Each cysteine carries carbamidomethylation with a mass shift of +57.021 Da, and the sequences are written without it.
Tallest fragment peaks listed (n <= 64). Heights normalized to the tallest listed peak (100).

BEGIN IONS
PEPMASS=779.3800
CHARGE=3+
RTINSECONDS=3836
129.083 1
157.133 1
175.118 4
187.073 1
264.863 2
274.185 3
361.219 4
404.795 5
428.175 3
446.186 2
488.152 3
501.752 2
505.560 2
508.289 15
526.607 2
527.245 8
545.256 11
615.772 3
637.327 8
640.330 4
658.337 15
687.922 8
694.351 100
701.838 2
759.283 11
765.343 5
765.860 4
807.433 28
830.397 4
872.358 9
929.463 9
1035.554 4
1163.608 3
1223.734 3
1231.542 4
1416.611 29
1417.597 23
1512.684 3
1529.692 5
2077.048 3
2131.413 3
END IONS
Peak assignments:
y1: 175.118
y2: 274.185
y3: 361.219
y4: 508.289
y5: 637.327
y6: 694.351
y7: 807.433
y9: 1035.554
y11: 1163.608
b5: 446.186
b6: 545.256
b7: 658.337
b9: 830.397
b10: 929.463
b15: 1416.611
b16: 1529.692
y2-NH3²⁺: 129.083
b5-H2O: 428.175
b6-H2O: 527.245
b7-H2O: 640.330
internal-EG: 187.073
Top candidate: TAGSEVIGDVDEGADLLGEFSVR, confident
Elemental formula: C99H158N26O39; Theoretical neutral mass: 2335.1179 Da; Precursor mass error: +0.1 ppm; Intensity explained: 73%; Bonds covered: 15 of 22; Protein match: C-Jun-amino-terminal kinase-interacting protein 3 (MAPK8IP3, Q9UPT6); Protein's organism: Homo sapiens; Observed mass: 2335.118 Da

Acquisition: Sample species: Homo sapiens. The technique used to fragment the peptides was HCD.